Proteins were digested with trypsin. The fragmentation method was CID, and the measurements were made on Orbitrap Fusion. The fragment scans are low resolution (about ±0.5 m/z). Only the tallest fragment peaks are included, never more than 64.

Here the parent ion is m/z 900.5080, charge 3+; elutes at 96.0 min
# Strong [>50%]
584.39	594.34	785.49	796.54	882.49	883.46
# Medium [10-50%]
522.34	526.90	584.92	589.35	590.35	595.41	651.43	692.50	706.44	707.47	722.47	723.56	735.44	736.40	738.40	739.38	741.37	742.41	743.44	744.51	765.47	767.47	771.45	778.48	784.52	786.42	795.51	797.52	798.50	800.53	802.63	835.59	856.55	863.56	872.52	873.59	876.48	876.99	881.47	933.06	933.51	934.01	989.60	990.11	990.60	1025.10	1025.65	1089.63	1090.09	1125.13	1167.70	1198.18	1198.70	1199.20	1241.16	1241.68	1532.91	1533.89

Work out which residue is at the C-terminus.
Lysine, K.

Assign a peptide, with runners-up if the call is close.
(+304.21)-SLK(+304.21)DDPSQSANLLAEAK(+304.21) 99%

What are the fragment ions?
m/z 522.34: y2
m/z 526.90: b4++
m/z 584.39: b5++
m/z 651.43: y3
m/z 722.47: y4
m/z 723.56: y4 13C
m/z 835.59: y5
m/z 876.48: b11++
m/z 933.06: b12++
m/z 989.60: b13++
m/z 1025.10: b14++
m/z 1125.13: b16++
m/z 1167.70: b5
m/z 1532.91: y12
m/z 1533.89: y12 13C

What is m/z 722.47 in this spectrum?
The peak at m/z 722.47 is assigned to y4, which represents the last 4 residues (AEAK), charge 1+.

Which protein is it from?
Immunoglobulin G-binding protein A (spa, P38507, Staphylococcus aureus), residues 186 to 202.

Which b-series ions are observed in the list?
b4, b5, b11, b12, b13, b14 and b16.

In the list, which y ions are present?
y2, y3, y4, y5 and y12.